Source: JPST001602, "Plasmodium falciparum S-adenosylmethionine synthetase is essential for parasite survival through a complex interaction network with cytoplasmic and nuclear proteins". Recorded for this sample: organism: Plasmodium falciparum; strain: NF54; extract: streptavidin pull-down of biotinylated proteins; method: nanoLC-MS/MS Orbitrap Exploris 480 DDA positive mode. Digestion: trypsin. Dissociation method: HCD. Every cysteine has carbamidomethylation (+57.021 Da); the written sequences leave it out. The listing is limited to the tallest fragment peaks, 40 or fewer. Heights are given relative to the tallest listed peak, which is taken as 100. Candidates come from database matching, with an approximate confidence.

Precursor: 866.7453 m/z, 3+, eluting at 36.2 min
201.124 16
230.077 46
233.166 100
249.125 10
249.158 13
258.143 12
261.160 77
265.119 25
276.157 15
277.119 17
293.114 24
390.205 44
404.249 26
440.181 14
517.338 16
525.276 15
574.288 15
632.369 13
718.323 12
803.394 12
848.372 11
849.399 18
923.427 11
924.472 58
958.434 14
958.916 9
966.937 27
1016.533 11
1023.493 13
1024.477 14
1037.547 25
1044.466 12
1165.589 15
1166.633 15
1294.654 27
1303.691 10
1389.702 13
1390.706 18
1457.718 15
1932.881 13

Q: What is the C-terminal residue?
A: It is lysine (K).

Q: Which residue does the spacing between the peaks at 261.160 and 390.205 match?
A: Measured gap 129.045 versus residue mass 129.043: a match to glutamate (E).

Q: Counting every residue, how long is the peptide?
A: A total of 21 residues.

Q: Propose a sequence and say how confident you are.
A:
1) LFEYISGSDEYEQIYEDIKEK - almost certain, 99%

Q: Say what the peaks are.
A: 201.124: int IS, 233.166: a2, 249.125: int FE-28, 258.143: y2-18, 261.160: b2, 265.119: int EY-28, 276.157: y2, 277.119: int FE, 293.114: int EY, 390.205: b3, 404.249: y3, 440.181: int FEY, 517.338: y4, 632.369: y5, 923.427: y15^2, 924.472: y7, 958.434: y16-17^2, 966.937: y16^2, 1023.493: y17^2, 1037.547: y8, 1294.654: y10, 1457.718: y11, 1932.881: y16

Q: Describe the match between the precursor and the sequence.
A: The error is +3.1 ppm relative to the theoretical m/z of 866.7426.

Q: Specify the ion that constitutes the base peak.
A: The ion at m/z 233.166 is a2, corresponding to the first 2 residues (LF), charge 1+, minus CO.

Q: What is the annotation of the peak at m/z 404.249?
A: The m/z 404.249 peak is y3, meaning the last 3 residues (KEK), charge 1+.